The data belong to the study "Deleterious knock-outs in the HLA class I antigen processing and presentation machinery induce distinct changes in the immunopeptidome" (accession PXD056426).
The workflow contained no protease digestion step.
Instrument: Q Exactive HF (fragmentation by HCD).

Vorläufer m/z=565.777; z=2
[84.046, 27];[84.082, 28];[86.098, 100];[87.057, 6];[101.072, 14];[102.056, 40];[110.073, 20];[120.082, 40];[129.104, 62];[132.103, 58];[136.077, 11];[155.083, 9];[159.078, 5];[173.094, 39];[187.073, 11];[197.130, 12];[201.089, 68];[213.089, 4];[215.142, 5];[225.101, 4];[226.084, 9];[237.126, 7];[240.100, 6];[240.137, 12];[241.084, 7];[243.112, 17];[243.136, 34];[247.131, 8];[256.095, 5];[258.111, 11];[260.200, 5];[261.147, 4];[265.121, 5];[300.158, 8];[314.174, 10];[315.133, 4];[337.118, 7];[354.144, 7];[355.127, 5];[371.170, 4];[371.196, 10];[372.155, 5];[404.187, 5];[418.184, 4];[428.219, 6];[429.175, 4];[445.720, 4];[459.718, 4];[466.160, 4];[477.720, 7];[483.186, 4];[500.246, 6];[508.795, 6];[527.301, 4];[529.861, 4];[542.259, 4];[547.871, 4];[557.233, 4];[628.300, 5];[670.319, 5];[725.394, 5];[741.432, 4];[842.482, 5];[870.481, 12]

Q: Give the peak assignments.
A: 86.098 (immonium L/I) | 201.089 (b2) | 132.103 (y1) | 102.056 (immonium E) | 173.094 (a2) | 243.136 (y2-18) | 84.046 (immonium E-18) | 101.072 (immonium Q) | 314.174 (b3) | 371.196 (b4) | 300.158 (int ELG) | 354.144 (int EQN-18) | 87.057 (immonium N) | 428.219 (int LGEQ) | 628.300 (b6) | 372.155 (int EQN) | 315.133 (int GEQ) | 371.170 (int QNQ) | 429.175 (int GEQN) | 261.147 (y2)

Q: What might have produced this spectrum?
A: AELGEQNQEL (99%)